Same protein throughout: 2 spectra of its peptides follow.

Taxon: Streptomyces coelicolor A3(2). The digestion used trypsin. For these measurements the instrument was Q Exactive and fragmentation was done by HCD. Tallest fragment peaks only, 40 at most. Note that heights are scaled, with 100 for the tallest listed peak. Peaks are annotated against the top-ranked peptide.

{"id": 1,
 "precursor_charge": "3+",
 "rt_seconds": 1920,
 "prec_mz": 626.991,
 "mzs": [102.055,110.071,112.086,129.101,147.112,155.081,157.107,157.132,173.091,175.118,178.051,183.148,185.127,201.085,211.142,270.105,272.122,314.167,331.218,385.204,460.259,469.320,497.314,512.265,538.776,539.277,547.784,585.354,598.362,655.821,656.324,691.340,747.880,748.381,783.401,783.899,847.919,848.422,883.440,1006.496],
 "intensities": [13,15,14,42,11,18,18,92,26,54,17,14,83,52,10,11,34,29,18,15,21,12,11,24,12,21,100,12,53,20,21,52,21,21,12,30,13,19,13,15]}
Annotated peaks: y1 at 175.118; y2 at 331.218; y3 at 460.259; y8^2 at 512.265; y9^2 at 547.784; y11^2 at 655.821; y12^2 at 691.340; y13^2 at 747.880; y14^2 at 783.401; y15^2 at 847.919; y16^2 at 883.440; b2 at 185.127; b3 at 314.167; b4 at 385.204; y1-H2O at 157.107; y8-NH3 at 1006.496; y9-H2O^2 at 538.776; a2 at 157.132; AT-H2O internal at 155.081; AT internal at 173.091; PL-CO internal at 183.148; AE internal at 201.085; PL internal at 211.142; AEA internal at 272.122; Imm-E at 102.055; Imm-H at 110.071; Imm-R-NH3 at 112.086; y11^2 13C at 656.324; y13^2 13C at 748.381; y15^2 13C at 848.422
Likeliest peptide: LAEALATDAPLTHDERR
Estimated confidence: 0.99

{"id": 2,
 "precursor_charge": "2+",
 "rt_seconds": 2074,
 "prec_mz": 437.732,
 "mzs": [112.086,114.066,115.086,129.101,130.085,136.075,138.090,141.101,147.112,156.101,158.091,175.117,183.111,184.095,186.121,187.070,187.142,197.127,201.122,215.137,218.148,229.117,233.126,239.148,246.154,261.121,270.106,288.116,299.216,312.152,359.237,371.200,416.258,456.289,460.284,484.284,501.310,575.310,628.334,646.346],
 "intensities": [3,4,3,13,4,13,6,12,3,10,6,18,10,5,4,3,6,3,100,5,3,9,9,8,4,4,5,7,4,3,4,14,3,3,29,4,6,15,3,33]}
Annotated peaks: y1 at 175.117; y2 at 246.154; y3 at 359.237; y4 at 460.284; y5 at 575.310; y6 at 646.346; b2 at 229.117; y1-NH3 at 158.091; y6-H2O at 628.334; a2 at 201.122; AD internal at 187.070; TL-CO internal at 187.142; TL-H2O internal at 197.127; TL internal at 215.137; ADT-H2O internal at 270.106; ADT internal at 288.116; Imm-R-NH3 at 112.086
Likeliest peptide: DLADTLAR
Estimated confidence: 0.99

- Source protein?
  DUF5926 domain-containing protein (SCO3974, Q93J33).

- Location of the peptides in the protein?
  DLADTLAR (129-136), LAEALATDAPLTHDERR (292-308).

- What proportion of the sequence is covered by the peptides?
  25 of 321 residues, which is 8%.